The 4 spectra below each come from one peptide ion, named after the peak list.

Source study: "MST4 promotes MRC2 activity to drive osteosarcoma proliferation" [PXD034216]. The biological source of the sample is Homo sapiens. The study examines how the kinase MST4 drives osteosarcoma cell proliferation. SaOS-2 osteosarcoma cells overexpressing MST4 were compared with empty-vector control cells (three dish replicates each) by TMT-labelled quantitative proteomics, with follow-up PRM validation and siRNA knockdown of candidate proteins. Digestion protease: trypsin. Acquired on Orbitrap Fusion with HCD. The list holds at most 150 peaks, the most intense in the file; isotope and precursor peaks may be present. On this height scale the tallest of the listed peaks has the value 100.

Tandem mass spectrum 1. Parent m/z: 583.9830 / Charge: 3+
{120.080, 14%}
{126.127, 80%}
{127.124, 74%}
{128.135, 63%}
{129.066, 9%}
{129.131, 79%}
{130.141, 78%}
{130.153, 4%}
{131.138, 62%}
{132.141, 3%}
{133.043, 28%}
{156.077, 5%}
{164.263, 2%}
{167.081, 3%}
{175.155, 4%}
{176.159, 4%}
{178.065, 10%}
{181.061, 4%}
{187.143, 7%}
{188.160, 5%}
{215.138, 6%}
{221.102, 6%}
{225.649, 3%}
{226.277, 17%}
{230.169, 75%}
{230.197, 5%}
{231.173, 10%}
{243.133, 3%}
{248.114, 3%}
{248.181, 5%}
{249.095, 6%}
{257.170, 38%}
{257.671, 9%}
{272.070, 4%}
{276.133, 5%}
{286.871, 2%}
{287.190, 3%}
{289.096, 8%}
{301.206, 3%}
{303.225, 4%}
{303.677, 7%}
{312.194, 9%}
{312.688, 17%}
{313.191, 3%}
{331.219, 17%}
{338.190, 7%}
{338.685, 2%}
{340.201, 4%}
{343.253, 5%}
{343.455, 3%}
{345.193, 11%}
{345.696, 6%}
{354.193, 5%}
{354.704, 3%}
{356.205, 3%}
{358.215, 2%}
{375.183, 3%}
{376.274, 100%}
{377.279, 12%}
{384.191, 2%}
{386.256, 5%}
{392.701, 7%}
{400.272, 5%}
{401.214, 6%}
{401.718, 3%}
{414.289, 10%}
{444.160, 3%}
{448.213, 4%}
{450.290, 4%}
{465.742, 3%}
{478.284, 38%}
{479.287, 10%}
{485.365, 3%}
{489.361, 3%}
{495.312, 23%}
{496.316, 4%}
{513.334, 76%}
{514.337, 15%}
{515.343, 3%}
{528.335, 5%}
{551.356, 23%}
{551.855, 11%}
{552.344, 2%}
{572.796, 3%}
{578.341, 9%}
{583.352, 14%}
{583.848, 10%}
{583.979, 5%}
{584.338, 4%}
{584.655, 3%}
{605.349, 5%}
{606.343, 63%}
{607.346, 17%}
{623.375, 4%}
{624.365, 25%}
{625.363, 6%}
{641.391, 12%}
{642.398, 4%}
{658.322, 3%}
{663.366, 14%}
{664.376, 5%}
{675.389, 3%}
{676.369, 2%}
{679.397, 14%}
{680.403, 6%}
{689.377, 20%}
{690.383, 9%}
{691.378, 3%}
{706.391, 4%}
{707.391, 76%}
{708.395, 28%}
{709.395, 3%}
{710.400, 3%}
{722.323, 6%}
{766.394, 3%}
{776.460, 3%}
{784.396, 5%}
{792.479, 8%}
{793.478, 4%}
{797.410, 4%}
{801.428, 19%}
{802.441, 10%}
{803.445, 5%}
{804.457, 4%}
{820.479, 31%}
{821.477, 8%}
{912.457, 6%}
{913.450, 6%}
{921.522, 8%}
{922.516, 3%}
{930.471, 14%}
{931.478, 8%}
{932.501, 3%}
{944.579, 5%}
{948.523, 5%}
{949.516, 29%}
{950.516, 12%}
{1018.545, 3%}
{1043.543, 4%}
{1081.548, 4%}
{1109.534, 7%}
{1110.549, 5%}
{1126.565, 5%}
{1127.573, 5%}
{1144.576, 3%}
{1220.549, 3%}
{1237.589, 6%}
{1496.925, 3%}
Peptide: (+229.16)-TFQTLEC(+57.02)QHK(+229.16) - near certain
Precursor mass error: -0.8 ppm
Protein: Telomere-associated protein RIF1 (RIF1, Q5UIP0)
Location: 1712-1721
Organism: Homo sapiens
Peak assignments: {"376.274": "y1", "126.127": "tag reporter", "129.131": "tag reporter", "130.141": "tag reporter", "513.334": "y2", "707.391": "b4", "230.169": "intact tag", "127.124": "tag reporter", "128.135": "tag reporter", "606.343": "b3", "131.138": "tag reporter", "478.284": "b2", "257.170": "y2^2", "820.479": "b5", "949.516": "b6", "133.043": "imm. C(cam)", "708.395": "b4+i", "624.365": "y3-17", "689.377": "b4-18", "801.428": "y4", "607.346": "b3+i", "331.219": "b1", "312.688": "y3-17^2", "514.337": "y2+i", "679.397": "a4", "930.471": "y5", "120.080": "imm. F", "377.279": "y1+i", "641.391": "y3", "950.516": "b6+i", "231.173": "intact tag+i", "479.287": "b2+i", "690.383": "b4-18+i", "578.341": "a3", "257.671": "y2^2+i", "821.477": "b5+i", "931.478": "y5+i", "921.522": "a6", "289.096": "C(+57.02)Q internal", "792.479": "a5", "187.143": "TL-28 internal", "1109.534": "b7", "392.701": "y4-17^2", "215.138": "TL internal", "913.450": "y5-17", "1237.589": "b8", "912.457": "y5-18", "401.214": "y4^2", "680.403": "a4+i", "625.363": "y3-17+i", "583.979": "precursor^3", "276.133": "FQ internal", "1127.573": "y7-17", "1126.565": "y7-18", "784.396": "y4-17", "642.398": "y3+i", "1081.548": "a7", "793.478": "a5+i", "303.225": "a1", "450.290": "a2", "1043.543": "y6", "515.343": "y2+2i", "709.395": "b4+2i", "1144.576": "y7", "401.718": "y4^2+i", "465.742": "y5^2", "313.191": "y3-17^2+i", "132.141": "tag reporter+i", "932.501": "b6-17", "243.133": "LE internal", "572.796": "y7^2"}

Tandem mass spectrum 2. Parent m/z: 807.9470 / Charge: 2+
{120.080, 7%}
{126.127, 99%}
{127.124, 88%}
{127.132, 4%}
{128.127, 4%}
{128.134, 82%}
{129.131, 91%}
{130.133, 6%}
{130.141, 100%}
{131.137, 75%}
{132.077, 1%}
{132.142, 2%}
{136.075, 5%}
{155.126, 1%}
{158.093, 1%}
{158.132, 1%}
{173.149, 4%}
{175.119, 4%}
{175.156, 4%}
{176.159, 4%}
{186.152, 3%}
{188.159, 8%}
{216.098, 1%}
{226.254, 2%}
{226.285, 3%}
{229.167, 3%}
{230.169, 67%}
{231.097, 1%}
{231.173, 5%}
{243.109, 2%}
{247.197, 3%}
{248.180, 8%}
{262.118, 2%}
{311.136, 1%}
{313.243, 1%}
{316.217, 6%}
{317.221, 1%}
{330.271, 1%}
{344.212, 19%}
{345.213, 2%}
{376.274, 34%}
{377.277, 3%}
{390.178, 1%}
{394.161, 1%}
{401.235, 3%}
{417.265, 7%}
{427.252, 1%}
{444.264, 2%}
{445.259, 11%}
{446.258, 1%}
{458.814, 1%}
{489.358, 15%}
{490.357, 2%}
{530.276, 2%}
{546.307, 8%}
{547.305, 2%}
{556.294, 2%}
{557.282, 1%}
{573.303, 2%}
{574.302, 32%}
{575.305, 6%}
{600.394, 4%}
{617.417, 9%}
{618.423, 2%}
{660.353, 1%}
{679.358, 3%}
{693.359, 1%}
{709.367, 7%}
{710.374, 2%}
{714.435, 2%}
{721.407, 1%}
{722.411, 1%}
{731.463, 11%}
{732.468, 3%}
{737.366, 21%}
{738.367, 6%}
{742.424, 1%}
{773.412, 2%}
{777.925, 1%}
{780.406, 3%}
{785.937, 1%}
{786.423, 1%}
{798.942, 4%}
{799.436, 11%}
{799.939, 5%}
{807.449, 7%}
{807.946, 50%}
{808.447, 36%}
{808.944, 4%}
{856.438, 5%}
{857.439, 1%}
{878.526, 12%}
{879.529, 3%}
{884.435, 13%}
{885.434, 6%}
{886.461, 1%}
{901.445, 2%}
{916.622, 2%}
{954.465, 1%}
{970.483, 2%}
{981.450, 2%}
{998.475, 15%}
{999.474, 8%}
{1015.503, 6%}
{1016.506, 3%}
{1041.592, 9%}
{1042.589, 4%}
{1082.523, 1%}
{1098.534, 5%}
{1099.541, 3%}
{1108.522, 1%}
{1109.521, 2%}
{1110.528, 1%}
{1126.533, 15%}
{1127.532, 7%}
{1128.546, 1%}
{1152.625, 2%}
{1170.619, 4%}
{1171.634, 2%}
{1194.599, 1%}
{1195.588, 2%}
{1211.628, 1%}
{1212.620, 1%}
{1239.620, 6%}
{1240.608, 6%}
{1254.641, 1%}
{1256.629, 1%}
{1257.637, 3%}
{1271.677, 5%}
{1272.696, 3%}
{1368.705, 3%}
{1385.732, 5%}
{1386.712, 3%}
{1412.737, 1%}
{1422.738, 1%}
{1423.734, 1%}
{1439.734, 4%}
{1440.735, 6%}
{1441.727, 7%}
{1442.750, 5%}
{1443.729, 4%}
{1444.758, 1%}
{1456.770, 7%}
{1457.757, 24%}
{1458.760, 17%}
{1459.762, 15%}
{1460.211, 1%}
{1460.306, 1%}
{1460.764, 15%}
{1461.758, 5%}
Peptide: (+229.16)-NTEYFNQLK(+229.16) - near certain
Precursor mass error: -1.5 ppm
Protein: Cytosolic 5'-nucleotidase 3A (NT5C3A, Q9H0P0)
Location: 259-267
Organism: Homo sapiens
Peak assignments: {"130.141": "tag reporter", "126.127": "tag reporter", "129.131": "tag reporter", "127.124": "tag reporter", "128.134": "tag reporter", "131.137": "tag reporter", "230.169": "intact tag", "807.946": "precursor^2", "808.447": "precursor^2+i", "376.274": "y1", "574.302": "b3", "737.366": "b4", "344.212": "b1", "998.475": "b6", "489.358": "y2", "1126.533": "b7", "884.435": "b5", "878.526": "y5", "799.436": "precursor-17^2", "731.463": "y4", "445.259": "b2", "617.417": "y3", "1041.592": "y6", "546.307": "a3", "999.474": "b6+i", "1127.532": "b7+i", "417.265": "a2", "709.367": "a4", "120.080": "imm. F", "738.367": "b4+i", "130.133": "tag reporter", "1239.620": "b8", "316.217": "a1", "575.305": "b3+i", "885.434": "b5+i", "1271.677": "y8", "799.939": "precursor-17^2+i", "856.438": "a5", "136.075": "imm. Y", "231.173": "intact tag+i", "1098.534": "a7", "808.944": "precursor^2+2i", "600.394": "y3-17", "128.127": "tag reporter", "1042.589": "y6+i", "798.942": "precursor-18^2", "127.132": "tag reporter", "879.529": "y5+i", "732.468": "y4+i", "1099.541": "a7+i", "377.277": "y1+i", "970.483": "a6", "132.142": "tag reporter+i", "710.374": "a4+i", "547.305": "a3+i", "714.435": "y4-17", "981.450": "b6-17", "618.423": "y3+i", "345.213": "b1+i", "490.357": "y2+i", "243.109": "NQ internal", "262.118": "FN internal", "556.294": "b3-18", "1152.625": "y7-18", "427.252": "b2-18", "1211.628": "a8", "1254.641": "y8-17", "394.161": "TEY internal", "390.178": "FNQ internal", "446.258": "b2+i", "231.097": "TE internal", "857.439": "a5+i", "311.136": "YF internal", "317.221": "a1+i", "1108.522": "b7-18"}

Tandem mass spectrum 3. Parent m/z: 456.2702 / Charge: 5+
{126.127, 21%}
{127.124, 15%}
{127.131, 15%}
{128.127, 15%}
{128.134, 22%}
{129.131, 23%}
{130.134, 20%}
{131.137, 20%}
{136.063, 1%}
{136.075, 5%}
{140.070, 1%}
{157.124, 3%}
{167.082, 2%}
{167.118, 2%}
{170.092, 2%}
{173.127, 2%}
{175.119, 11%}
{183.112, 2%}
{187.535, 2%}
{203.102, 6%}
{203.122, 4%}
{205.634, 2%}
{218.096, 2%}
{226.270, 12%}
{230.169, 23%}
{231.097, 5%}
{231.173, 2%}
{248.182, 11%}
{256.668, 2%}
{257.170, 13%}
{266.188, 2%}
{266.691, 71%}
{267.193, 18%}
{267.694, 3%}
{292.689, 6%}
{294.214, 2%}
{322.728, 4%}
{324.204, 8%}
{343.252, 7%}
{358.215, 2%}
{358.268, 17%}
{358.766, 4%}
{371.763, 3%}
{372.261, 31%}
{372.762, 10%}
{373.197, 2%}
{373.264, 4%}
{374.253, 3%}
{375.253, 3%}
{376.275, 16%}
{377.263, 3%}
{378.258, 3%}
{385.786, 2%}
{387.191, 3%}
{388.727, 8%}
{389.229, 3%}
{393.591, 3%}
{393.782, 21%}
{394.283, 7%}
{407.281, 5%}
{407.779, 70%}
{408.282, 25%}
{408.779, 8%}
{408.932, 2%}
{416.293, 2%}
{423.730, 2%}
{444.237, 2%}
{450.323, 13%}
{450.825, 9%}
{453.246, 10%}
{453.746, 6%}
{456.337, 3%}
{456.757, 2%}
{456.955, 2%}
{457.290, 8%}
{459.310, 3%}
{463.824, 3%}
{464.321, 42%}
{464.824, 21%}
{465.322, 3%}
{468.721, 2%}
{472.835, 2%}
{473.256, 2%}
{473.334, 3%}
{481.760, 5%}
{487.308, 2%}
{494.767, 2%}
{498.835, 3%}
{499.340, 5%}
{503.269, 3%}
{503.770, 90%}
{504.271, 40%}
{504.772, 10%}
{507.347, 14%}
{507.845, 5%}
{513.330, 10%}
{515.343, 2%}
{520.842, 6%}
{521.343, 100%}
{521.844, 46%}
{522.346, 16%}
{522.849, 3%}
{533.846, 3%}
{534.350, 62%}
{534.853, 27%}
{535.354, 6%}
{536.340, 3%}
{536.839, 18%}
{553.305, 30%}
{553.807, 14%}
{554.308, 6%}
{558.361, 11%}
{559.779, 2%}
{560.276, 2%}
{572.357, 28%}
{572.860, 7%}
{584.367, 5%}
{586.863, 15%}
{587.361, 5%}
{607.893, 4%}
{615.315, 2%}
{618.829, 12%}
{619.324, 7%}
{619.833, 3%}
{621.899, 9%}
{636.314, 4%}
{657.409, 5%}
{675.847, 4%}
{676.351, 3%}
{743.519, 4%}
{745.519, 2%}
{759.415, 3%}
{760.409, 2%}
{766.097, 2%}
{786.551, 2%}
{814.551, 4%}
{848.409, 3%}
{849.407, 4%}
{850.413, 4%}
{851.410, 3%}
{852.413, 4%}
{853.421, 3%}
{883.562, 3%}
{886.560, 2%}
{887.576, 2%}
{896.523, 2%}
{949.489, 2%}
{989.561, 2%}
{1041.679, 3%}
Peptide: (+229.16)-K(+229.16)GVAINMVTEEDK(+229.16)R - near certain
Precursor mass error: +0.7 ppm
Protein: Eukaryotic initiation factor 4A-I (EIF4A1, P60842)
Location: 369-382
Organism: Homo sapiens
Peak assignments: {"521.343": "b6^2", "503.770": "y6^2", "266.691": "y2^2", "407.779": "b4^2", "521.844": "b6^2+i", "464.321": "b5^2", "504.271": "y6^2+i", "372.261": "b3^2", "553.305": "y7^2", "408.282": "b4^2+i", "230.169": "intact tag", "129.131": "tag reporter", "128.134": "tag reporter", "126.127": "tag reporter", "464.824": "b5^2+i", "130.134": "tag reporter", "131.137": "tag reporter", "267.193": "y2^2+i", "522.346": "b6^2+2i", "127.124": "tag reporter", "127.131": "tag reporter", "128.127": "tag reporter", "586.863": "b7^2", "553.807": "y7^2+i", "618.829": "y8^2", "175.119": "y1", "504.772": "y6^2+2i", "372.762": "b3^2+i", "453.246": "y5^2", "324.204": "y3^2", "388.727": "y4^2", "203.102": "TE-28 internal", "554.308": "y7^2+2i", "453.746": "y5^2+i", "231.097": "TE internal", "587.361": "b7^2+i", "814.551": "b4", "322.728": "b2^2", "675.847": "y9^2", "373.264": "b3^2+2i", "743.519": "b3", "676.351": "y9^2+i", "522.849": "b6^2+3i", "1041.679": "b6", "759.415": "y4-17", "465.322": "b5^2+2i", "267.694": "y2^2+2i", "389.229": "y4^2+i", "494.767": "y6-18^2", "515.343": "y2-17", "231.173": "intact tag+i", "444.237": "y5-18^2", "294.214": "b1^2"}

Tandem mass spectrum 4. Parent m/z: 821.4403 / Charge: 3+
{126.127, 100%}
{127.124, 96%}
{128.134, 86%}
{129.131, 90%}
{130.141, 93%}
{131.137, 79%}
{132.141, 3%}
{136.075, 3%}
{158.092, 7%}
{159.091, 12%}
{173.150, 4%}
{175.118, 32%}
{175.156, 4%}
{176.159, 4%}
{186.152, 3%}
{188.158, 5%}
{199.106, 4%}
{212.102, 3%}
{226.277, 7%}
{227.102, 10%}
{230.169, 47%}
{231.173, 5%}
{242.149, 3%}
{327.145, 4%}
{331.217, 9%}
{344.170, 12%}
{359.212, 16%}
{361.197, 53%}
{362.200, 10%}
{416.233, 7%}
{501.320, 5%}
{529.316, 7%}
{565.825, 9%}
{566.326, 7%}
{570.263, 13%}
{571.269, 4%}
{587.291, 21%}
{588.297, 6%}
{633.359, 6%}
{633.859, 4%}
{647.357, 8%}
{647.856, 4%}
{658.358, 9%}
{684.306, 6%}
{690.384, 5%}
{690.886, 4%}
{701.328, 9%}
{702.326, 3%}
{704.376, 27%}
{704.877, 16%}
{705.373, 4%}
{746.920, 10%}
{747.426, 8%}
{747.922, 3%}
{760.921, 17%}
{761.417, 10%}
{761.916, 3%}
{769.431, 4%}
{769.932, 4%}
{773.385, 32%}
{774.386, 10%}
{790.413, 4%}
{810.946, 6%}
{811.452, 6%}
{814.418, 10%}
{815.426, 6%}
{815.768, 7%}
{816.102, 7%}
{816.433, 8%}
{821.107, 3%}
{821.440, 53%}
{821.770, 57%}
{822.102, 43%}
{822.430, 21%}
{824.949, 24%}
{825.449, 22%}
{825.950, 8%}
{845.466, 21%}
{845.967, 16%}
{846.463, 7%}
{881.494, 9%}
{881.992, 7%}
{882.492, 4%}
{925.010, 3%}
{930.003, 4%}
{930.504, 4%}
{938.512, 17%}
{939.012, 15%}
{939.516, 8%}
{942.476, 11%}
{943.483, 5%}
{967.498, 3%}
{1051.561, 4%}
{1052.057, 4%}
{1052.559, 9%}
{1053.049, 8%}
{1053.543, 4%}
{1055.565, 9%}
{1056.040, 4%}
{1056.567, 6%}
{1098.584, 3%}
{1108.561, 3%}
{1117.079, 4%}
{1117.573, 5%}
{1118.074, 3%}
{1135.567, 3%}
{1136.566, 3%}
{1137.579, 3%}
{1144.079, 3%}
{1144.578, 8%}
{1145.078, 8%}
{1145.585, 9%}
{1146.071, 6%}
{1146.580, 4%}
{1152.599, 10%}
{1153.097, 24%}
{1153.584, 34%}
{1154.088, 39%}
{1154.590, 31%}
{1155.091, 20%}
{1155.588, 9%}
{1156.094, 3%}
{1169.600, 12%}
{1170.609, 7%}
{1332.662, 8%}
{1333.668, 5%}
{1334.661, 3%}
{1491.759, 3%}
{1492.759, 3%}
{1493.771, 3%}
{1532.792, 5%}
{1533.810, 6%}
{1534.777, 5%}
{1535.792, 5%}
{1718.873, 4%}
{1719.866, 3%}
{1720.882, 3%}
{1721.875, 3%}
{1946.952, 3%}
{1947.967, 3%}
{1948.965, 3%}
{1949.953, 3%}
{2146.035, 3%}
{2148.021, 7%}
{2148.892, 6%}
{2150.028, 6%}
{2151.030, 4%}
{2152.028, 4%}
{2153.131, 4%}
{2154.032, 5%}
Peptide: (+229.16)-EGLEDK(+229.16)YNLQLNPEWR - near certain
Precursor mass error: -0.7 ppm
Protein: PIH1 domain-containing protein 1 (PIH1D1, Q9NWS0)
Location: 148-163
Organism: Homo sapiens
Peak assignments: {"126.127": "tag reporter", "127.124": "tag reporter", "130.141": "tag reporter", "129.131": "tag reporter", "128.134": "tag reporter", "131.137": "tag reporter", "821.770": "precursor^3+i", "821.440": "precursor^3", "361.197": "y2", "230.169": "intact tag", "822.102": "precursor^3+2i", "175.118": "y1", "773.385": "b5", "704.376": "b8^2", "824.949": "b10^2", "825.449": "b10^2+i", "587.291": "y4", "845.466": "y11^2", "822.430": "precursor^3+3i", "938.512": "b12^2", "760.921": "b9^2", "845.967": "y11^2+i", "359.212": "b1", "704.877": "b8^2+i", "939.012": "b12^2+i", "570.263": "y4-17", "159.091": "imm. W", "1169.600": "y9", "344.170": "y2-17", "942.476": "y7", "814.418": "y6", "774.386": "b5+i", "362.200": "y2+i", "227.102": "PE internal", "761.417": "b9^2+i", "658.358": "b4", "565.825": "b6^2", "701.328": "y5", "881.494": "b11^2", "1052.559": "y15^2", "331.217": "a1", "1055.565": "y8", "825.950": "b10^2+2i", "939.516": "b12^2+2i", "647.357": "b7^2", "1332.662": "y10", "416.233": "b2", "846.463": "y11^2+2i", "1170.609": "y9+i", "529.316": "b3", "158.092": "y1-17", "881.992": "b11^2+i", "566.326": "b6^2+i", "684.306": "y5-17", "815.426": "y6+i", "588.297": "y4+i", "1056.567": "y8+i", "231.173": "intact tag+i", "943.483": "y7+i", "501.320": "a3", "1333.668": "y10+i", "1052.057": "b14^2+i", "705.373": "b8^2+2i", "647.856": "b7^2+i", "930.003": "b12-17^2", "882.492": "b11^2+2i", "1051.561": "b14^2", "199.106": "PE-28 internal", "571.269": "y4-17+i", "930.504": "b12-17^2+i", "702.326": "y5+i", "136.075": "imm. Y", "132.141": "tag reporter+i", "967.498": "y13^2", "1334.661": "y10+2i", "761.916": "b9^2+2i", "212.102": "NP internal", "242.149": "LQ internal"}